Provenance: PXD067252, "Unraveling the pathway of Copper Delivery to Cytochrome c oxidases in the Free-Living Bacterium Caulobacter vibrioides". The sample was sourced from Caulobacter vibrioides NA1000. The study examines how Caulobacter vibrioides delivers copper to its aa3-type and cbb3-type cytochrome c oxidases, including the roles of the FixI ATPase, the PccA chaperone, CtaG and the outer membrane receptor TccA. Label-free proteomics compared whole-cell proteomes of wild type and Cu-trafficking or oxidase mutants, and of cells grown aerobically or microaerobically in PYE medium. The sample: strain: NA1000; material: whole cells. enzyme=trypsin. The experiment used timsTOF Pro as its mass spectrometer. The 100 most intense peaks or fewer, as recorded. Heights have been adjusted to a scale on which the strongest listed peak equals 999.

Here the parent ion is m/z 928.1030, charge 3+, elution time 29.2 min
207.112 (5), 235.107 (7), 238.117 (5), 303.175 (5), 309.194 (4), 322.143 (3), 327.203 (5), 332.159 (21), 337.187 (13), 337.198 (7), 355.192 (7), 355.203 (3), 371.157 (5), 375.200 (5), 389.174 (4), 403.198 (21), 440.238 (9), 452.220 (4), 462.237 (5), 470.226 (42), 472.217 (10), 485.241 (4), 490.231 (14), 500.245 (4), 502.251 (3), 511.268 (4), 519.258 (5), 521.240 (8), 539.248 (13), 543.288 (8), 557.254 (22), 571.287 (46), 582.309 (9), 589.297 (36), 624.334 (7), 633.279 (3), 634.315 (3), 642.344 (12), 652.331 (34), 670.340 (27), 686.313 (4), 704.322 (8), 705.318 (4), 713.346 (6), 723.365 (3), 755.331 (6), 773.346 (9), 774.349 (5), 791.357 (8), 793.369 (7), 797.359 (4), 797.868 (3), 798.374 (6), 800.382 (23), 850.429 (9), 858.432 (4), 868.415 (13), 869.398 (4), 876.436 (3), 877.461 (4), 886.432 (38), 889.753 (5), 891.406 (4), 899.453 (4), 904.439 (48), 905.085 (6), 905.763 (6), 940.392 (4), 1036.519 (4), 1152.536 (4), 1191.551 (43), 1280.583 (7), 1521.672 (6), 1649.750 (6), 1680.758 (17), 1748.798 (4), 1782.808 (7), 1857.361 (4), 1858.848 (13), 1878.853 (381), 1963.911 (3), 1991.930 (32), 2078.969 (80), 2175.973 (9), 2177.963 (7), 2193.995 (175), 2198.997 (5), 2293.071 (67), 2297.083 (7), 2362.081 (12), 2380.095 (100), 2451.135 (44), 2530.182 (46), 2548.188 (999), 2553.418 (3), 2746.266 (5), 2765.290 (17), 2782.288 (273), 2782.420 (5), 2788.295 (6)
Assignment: AYPASVDSIPTSANQEDHVSMAAHGAR (prob. 0.90)
Modifications: none | Monoisotopic mass: 2781.2777 Da | Error: +3.4 ppm | Bonds covered: 20 of 26 | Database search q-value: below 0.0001
Ion assignments: 303.175 -> y(3); 440.238 -> y(4); 511.268 -> y(5); 582.309 -> y(6); 713.346 -> y(7); 800.382 -> y(8); 899.453 -> y(9); 1036.519 -> y(10); 1280.583 -> y(12); 797.359 -> y(15)^2; 1680.758 -> y(16); 891.406 -> y(17)^2; 1878.853 -> y(18); 1991.930 -> y(19); 2078.969 -> y(20); 2193.995 -> y(21); 2293.071 -> y(22); 2380.095 -> y(23); 2451.135 -> y(24); 2548.188 -> y(25); 235.107 -> b(2); 332.159 -> b(3); 403.198 -> b(4); 490.231 -> b(5); 589.297 -> b(6); 704.322 -> b(7); 791.357 -> b(8); 904.439 -> b(9); 2175.973 -> y(21)-H2O; 2362.081 -> y(23)-H2O; 2530.182 -> y(25)-H2O; 472.217 -> b(5)-H2O; 571.287 -> b(6)-H2O; 686.313 -> b(7)-H2O; 773.346 -> b(8)-H2O; 886.432 -> b(9)-H2O; 207.112 -> a(2); 375.200 -> a(4); 462.237 -> a(5); 2782.288 -> precursor; 470.226 -> internal PASVD; 557.254 -> internal PASVDS; 774.349 -> b(8)-H2O+i